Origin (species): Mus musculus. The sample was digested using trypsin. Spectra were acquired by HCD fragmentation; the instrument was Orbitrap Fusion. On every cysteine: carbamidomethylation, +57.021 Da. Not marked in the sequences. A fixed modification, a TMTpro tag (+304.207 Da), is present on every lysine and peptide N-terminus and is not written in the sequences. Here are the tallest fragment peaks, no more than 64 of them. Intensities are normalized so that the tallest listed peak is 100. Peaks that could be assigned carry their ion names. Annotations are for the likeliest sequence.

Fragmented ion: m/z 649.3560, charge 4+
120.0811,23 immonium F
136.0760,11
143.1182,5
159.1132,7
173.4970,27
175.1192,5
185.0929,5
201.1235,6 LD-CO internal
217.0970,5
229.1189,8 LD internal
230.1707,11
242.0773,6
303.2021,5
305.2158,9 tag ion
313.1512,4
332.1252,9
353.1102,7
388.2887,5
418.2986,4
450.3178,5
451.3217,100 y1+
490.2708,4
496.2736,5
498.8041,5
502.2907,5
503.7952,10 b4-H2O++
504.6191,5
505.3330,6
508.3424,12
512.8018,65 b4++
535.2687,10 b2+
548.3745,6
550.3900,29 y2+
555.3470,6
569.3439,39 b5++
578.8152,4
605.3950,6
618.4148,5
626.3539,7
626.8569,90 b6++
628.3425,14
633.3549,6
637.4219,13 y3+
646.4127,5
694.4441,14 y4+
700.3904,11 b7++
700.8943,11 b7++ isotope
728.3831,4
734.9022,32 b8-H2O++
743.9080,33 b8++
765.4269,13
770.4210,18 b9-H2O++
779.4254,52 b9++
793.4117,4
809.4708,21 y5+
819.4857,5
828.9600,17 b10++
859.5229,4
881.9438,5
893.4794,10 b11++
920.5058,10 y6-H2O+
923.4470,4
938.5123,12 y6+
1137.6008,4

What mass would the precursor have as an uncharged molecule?
With 1.00728 as the proton mass, (m/z − 1.00728) × 4 = 2593.395 Da.

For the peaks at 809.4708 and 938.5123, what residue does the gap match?
The residue matching the gap of 129.0415 is glutamate (E), residue mass 129.0426.

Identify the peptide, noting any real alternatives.
DDGKLDFSAVEN[+0.9840]GSVK
Reliability: 99%